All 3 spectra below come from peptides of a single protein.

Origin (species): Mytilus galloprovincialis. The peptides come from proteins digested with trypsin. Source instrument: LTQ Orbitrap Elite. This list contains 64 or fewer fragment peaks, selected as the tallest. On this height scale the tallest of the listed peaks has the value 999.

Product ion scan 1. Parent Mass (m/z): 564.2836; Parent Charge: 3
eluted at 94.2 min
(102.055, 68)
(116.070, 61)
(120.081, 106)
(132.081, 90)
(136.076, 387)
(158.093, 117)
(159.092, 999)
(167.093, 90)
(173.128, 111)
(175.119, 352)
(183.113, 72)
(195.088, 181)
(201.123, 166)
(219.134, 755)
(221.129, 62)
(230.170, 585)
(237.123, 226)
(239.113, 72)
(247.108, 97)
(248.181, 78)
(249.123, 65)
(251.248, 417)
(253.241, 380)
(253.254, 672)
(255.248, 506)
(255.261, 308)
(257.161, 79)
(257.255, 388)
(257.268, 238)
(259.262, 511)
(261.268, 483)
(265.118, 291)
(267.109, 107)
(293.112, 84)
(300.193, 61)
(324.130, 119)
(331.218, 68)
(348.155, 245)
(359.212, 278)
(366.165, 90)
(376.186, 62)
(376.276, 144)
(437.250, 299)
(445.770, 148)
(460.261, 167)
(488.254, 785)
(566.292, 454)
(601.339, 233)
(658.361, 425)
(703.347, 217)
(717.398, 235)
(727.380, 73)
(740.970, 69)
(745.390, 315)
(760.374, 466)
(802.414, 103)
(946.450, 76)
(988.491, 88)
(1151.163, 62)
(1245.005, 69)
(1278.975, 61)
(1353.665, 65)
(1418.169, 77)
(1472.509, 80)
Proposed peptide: [TMT6plex]-EEIGSWGHEYVR
Match confidence: 0.99
Peak identities:
| m/z | ion |
|---|---|
| 175.119 | y1 +R |
| 437.250 | y3 +YV |
| 566.292 | y4 +E |
| 703.347 | y5 +H |
| 760.374 | y6 +G |
| 946.450 | y7 +W |
| 359.212 | b1 +[TMT6plex]-E |
| 488.254 | b2 +E |
| 601.339 | b3 +I |
| 658.361 | b4 +G |
| 745.390 | b5 +S |
| 988.491 | b7 +WG |
| 158.093 | y1-NH3 |
| 257.161 | y2-NH3 |
| 727.380 | b5-H2O |
| 331.218 | a1 |
| 460.261 | a2 |
| 717.398 | a5 |
| 324.130 | internal GHE |
| 102.055 | imm E |
| 136.076 | imm Y |
| 159.092 | imm W |
| 230.170 | cleaved tag |

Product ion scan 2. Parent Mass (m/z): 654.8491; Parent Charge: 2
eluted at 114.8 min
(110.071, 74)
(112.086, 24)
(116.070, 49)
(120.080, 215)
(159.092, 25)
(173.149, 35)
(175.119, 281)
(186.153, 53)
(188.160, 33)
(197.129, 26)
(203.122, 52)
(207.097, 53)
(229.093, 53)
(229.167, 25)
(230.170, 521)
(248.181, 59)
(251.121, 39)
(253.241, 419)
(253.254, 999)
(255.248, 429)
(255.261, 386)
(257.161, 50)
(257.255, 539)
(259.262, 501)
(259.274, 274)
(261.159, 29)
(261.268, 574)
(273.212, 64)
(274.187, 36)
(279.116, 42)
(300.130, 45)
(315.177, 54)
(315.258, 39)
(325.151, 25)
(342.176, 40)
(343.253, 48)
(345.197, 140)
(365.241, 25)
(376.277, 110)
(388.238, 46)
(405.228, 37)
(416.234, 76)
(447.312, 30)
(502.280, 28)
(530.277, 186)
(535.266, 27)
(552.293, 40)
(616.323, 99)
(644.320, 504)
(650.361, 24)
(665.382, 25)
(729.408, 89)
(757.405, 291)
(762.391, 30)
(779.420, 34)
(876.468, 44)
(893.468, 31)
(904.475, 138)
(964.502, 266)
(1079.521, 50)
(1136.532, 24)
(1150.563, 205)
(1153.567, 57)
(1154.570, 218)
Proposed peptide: [TMT6plex]-DANNLFMVR
Match confidence: 0.99
Peak identities:
| m/z | ion |
|---|---|
| 175.119 | y1 +R |
| 274.187 | y2 +V |
| 405.228 | y3 +M |
| 552.293 | y4 +F |
| 665.382 | y5 +L |
| 779.420 | y6 +N |
| 893.468 | y7 +N |
| 964.502 | y8 +A |
| 345.197 | b1 +[TMT6plex]-D |
| 416.234 | b2 +A |
| 530.277 | b3 +N |
| 644.320 | b4 +N |
| 757.405 | b5 +L |
| 904.475 | b6 +F |
| 257.161 | y2-NH3 |
| 535.266 | y4-NH3 |
| 762.391 | y6-NH3 |
| 388.238 | a2 |
| 502.280 | a3 |
| 616.323 | a4 |
| 729.408 | a5 |
| 300.130 | internal ANN |
| 342.176 | internal NNL |
| 112.086 | imm R-NH3 |
| 120.080 | imm F |
| 230.170 | cleaved tag |

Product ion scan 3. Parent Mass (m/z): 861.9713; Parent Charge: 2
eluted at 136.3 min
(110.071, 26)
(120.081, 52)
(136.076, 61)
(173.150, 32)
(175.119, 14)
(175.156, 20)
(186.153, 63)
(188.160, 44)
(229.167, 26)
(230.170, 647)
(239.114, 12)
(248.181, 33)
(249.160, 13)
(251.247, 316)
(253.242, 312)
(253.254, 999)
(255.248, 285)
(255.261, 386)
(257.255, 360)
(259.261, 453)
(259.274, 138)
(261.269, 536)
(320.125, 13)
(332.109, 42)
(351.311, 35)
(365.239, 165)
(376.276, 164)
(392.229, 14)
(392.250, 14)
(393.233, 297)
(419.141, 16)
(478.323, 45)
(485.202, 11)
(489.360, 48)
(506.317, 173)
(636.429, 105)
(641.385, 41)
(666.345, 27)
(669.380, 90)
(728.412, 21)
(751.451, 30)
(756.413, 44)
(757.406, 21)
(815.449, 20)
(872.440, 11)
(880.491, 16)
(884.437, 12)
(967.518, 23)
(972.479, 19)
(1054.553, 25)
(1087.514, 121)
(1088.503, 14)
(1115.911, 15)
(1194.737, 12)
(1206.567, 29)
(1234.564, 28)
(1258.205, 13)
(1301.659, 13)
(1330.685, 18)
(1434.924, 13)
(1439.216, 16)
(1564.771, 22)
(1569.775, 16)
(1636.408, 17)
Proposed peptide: [TMT6plex]-YLYSSEDFIK[TMT6plex]
Match confidence: 0.99
Peak identities:
| m/z | ion |
|---|---|
| 376.276 | y1 +K[TMT6plex] |
| 489.360 | y2 +I |
| 636.429 | y3 +F |
| 751.451 | y4 +D |
| 880.491 | y5 +E |
| 967.518 | y6 +S |
| 1054.553 | y7 +S |
| 393.233 | b1 +[TMT6plex]-Y |
| 506.317 | b2 +L |
| 669.380 | b3 +Y |
| 756.413 | b4 +S |
| 972.479 | b6 +SE |
| 1087.514 | b7 +D |
| 1234.564 | b8 +F |
| 365.239 | a1 |
| 478.323 | a2 |
| 641.385 | a3 |
| 728.412 | a4 |
| 332.109 | internal SED |
| 419.141 | internal SSED |
| 120.081 | imm F |
| 136.076 | imm Y |
| 230.170 | cleaved tag |

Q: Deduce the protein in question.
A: 26S proteasome non-ATPase regulatory subunit 2 (MGAL_10B074769, A0A8B6HPY9).

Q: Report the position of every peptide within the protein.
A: EEIGSWGHEYVR (133-144), YLYSSEDFIK (416-425), DANNLFMVR (748-756).

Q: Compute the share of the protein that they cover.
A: Coverage by residue: 31 of 901 (3%).